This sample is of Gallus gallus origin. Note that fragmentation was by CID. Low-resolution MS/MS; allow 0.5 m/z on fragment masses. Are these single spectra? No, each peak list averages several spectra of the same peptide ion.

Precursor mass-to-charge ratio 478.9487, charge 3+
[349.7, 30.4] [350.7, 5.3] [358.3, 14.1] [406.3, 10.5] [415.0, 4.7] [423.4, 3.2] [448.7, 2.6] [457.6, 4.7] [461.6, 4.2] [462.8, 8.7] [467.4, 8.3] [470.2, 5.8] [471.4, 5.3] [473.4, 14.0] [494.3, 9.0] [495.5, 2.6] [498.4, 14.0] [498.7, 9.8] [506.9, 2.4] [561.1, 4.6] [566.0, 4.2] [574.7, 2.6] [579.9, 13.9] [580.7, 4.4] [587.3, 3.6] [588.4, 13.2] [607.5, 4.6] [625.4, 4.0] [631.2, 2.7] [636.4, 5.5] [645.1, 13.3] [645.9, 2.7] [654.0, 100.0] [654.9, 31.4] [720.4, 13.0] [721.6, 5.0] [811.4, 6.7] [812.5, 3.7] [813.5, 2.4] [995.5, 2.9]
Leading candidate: KSERVDLIAYLK (confidence 0.99)
PTMs: none; Calculated monoisotopic mass: 1433.8242 Da; Matched intensity: 45%; Backbone bonds with an ion: 6 of 11; Source protein: Cytochrome c (CYC, P67881); Position in protein: 89-100
Labelled peaks:
  423.4 y3 +YLK
  494.3 y4 +A
  607.5 y5 +I
  720.4 y6 +L
  654.0 y11++
  358.3 b6++
  415.0 b7++ +L
  506.9 b9++ +IA
  588.4 b10++ +Y
  645.1 b11++ or y11-H2O++
  721.6 y6 isotope